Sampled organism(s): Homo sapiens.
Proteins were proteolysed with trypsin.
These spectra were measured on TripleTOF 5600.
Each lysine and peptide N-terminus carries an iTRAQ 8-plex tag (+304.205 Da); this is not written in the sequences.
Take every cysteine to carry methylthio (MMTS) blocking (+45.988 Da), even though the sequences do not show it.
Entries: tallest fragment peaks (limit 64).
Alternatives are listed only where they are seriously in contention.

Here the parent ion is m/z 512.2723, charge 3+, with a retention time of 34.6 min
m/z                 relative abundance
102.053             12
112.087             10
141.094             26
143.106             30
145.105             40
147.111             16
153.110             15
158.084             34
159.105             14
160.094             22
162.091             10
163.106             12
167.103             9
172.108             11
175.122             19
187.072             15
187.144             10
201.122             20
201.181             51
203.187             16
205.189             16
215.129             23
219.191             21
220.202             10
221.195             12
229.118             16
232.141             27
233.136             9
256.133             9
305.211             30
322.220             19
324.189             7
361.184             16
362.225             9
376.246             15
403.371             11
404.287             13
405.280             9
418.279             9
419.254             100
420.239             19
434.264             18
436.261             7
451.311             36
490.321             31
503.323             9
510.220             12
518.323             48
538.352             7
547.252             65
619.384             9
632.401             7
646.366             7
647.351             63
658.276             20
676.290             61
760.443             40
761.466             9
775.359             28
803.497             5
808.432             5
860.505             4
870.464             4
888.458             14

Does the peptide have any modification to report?
No, there is none to report.

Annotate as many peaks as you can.
y1 = 175.122 | y2 = 232.141 | y3 = 361.184 | y5 = 547.252 | y6 = 676.290 | y7 = 775.359 | y8 = 888.458 | b1 = 419.254 | b2 = 518.323 | b4 = 760.443 | y6-H2O = 658.276 | a2 = 490.321 | a3 = 619.384 | immonium E = 102.053 | immonium R-NH3 = 112.087 | tag ion = 305.211

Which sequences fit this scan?
NVELVEGEEGR
Probability: 99%
Next best: none in contention